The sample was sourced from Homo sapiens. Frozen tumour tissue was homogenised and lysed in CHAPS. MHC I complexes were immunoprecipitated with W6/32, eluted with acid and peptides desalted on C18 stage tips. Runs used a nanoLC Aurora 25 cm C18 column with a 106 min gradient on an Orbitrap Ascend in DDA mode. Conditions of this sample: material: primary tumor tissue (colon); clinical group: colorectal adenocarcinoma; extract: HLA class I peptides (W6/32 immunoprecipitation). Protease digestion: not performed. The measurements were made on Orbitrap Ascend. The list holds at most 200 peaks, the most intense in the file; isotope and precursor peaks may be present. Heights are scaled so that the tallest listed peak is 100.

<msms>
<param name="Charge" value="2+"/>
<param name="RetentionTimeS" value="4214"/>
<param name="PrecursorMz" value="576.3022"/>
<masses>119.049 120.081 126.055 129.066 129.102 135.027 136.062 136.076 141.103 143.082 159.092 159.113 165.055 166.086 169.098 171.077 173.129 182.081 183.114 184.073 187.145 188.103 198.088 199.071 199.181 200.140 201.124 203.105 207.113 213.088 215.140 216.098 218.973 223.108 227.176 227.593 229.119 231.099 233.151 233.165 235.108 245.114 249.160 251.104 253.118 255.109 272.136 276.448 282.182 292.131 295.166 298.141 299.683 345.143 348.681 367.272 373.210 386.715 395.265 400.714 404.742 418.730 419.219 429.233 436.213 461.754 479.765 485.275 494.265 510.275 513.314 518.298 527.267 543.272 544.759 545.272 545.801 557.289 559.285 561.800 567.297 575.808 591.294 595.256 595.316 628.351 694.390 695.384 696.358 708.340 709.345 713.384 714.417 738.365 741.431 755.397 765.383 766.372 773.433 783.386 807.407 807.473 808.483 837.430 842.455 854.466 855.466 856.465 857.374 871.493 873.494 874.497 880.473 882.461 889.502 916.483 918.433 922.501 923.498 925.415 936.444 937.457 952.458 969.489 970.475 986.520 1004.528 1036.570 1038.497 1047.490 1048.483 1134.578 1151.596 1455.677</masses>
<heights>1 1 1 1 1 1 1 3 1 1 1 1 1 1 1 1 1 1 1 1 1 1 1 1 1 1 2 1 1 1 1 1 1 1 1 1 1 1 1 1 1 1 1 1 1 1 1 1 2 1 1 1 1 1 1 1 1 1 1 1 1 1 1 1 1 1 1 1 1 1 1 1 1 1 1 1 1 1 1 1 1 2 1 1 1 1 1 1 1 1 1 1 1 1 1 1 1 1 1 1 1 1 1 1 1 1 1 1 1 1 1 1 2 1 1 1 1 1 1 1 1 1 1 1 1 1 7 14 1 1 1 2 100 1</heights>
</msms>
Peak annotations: 166.086 is y1, 253.118 is y2, 595.316 is y5, 694.390 is y6, 880.473 is y7, 1036.570 is y8, 272.136 is b2, 557.289 is b4, 713.384 is b5, 400.714 is b6²⁺, 986.520 is b8, 235.108 is y2-H2O, 510.275 is y8-NH3²⁺, 255.109 is b2-NH3, 695.384 is b5-H2O, 696.358 is b5-NH3, 348.681 is b5-NH3²⁺, 783.386 is b6-NH3, 882.461 is b7-NH3, 969.489 is b8-NH3, 567.297 is precursor-H2O²⁺, 1151.596 is precursor, 120.081 is imm. F, 159.092 is imm. W
Best hit: DRWVRSVSF, very likely
Modifications: none; Calculated monoisotopic mass: 1150.5883 Da; Error: +1.3 ppm; Bonds covered: 8 of 8; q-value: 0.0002; From protein: WD repeat and SOCS box-containing protein 1 (WSB1, Q9Y6I7); Taxon: Homo sapiens; Neutral mass: 1150.590 Da; Order not fixed by the main ion series: none